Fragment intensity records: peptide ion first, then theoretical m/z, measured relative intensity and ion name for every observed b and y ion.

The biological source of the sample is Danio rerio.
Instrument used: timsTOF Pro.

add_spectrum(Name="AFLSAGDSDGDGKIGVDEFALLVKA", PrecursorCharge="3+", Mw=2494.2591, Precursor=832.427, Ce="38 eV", msms=[(219.113, 818, "b2"), (317.218, 79, "y3"), (332.197, 346, "b3"), (419.229, 448, "b4"), (430.302, 142, "y4"), (543.386, 260, "y5"), (547.287, 71, "b6"), (614.424, 79, "y6"), (637.871, 385, "y12++"), (662.314, 244, "b7"), (701.919, 315, "y13++"), (730.430, 322, "y14++"), (761.492, 134, "y7"), (816.454, 409, "y16++"), (864.373, 71, "b9"), (867.894, 440, "b18++"), (873.967, 283, "y17++"), (890.535, 71, "y8"), (917.483, 189, "y18++"), (921.395, 205, "b10"), (974.997, 354, "y19++"), (1003.508, 614, "y20++"), (1005.562, 260, "y9"), (1039.026, 456, "y21++"), (1082.542, 999, "y22++"), (1090.031, 110, "b22++"), (1104.630, 79, "y10"), (1139.084, 354, "y23++"), (1139.566, 551, "b23++"), (1161.651, 205, "y11"), (1459.852, 173, "y14")])

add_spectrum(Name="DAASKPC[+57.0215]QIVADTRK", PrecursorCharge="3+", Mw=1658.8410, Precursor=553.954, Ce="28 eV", msms=[(258.108, 127, "b3"), (260.148, 83, "y4++"), (295.666, 104, "y5++"), (303.214, 100, "y2"), (345.140, 60, "b4"), (345.201, 140, "y6++"), (401.743, 221, "y7++"), (404.262, 678, "y3"), (429.692, 266, "b8++"), (465.772, 69, "y8++"), (473.235, 137, "b5"), (486.234, 100, "b9++"), (519.289, 221, "y4"), (535.769, 170, "b10++"), (545.787, 87, "y9++"), (570.288, 51, "b6"), (571.287, 48, "b11++"), (590.326, 999, "y5"), (594.314, 362, "y10++"), (628.801, 57, "b12++"), (658.361, 108, "y11++"), (679.324, 12, "b13++"), (689.394, 708, "y6"), (701.877, 241, "y12++"), (730.319, 122, "b7"), (737.396, 587, "y13++"), (772.914, 19, "y14++"), (802.478, 315, "y7"), (858.377, 201, "b8"), (930.537, 109, "y8"), (971.461, 122, "b9"), (1070.530, 73, "b10"), (1090.567, 15, "y9"), (1187.620, 51, "y10")])

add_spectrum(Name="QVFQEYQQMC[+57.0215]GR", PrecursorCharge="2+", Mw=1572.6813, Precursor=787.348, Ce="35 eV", msms=[(228.134, 410, "b2"), (232.140, 284, "y2"), (375.203, 547, "b3"), (392.171, 999, "y3"), (503.261, 599, "b4"), (523.212, 936, "y4"), (632.304, 263, "b5"), (651.270, 452, "y5"), (779.329, 442, "y6"), (795.367, 263, "b6"), (942.392, 515, "y7"), (1051.484, 95, "b8"), (1071.435, 116, "y8"), (1199.493, 631, "y9"), (1346.562, 210, "y10")])

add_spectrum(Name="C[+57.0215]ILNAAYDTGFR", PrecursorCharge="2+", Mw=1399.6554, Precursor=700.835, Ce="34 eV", msms=[(274.122, 242, "b2"), (322.187, 184, "y2"), (379.209, 215, "y3"), (387.206, 245, "b3"), (480.257, 641, "y4"), (501.249, 385, "b4"), (572.286, 409, "b5"), (595.283, 375, "y5"), (643.323, 130, "b6"), (758.347, 508, "y6"), (806.387, 109, "b7"), (829.384, 999, "y7"), (900.421, 484, "y8"), (921.413, 72, "b8"), (1014.464, 702, "y9"), (1127.548, 692, "y10"), (1240.632, 31, "y11")])

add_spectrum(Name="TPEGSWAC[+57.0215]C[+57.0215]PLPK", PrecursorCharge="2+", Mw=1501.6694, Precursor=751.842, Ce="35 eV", msms=[(199.108, 235, "b2"), (244.166, 893, "y2"), (328.150, 999, "b3"), (357.250, 341, "y3"), (385.172, 435, "b4"), (454.302, 811, "y4"), (472.204, 635, "b5"), (614.333, 341, "y5"), (658.283, 400, "b6"), (729.320, 552, "b7"), (774.364, 717, "y6"), (845.401, 247, "y7"), (1031.480, 329, "y8"), (1049.381, 106, "b9"), (1118.512, 329, "y9")])

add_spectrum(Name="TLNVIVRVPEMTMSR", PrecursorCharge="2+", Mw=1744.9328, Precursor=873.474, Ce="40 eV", msms=[(329.182, 480, "b3"), (494.239, 300, "y4"), (625.280, 200, "y5"), (851.375, 999, "y7"), (895.572, 440, "b8"), (950.443, 779, "y8")])

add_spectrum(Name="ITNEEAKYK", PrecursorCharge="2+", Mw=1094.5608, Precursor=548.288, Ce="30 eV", msms=[(215.139, 141, "b2"), (310.176, 787, "y2"), (329.182, 235, "b3"), (438.271, 764, "y3"), (458.225, 357, "b4"), (509.308, 772, "y4"), (587.267, 86, "b5"), (638.351, 466, "y5"), (658.304, 145, "b6"), (767.393, 599, "y6"), (881.436, 999, "y7"), (949.463, 165, "b8"), (982.484, 709, "y8")])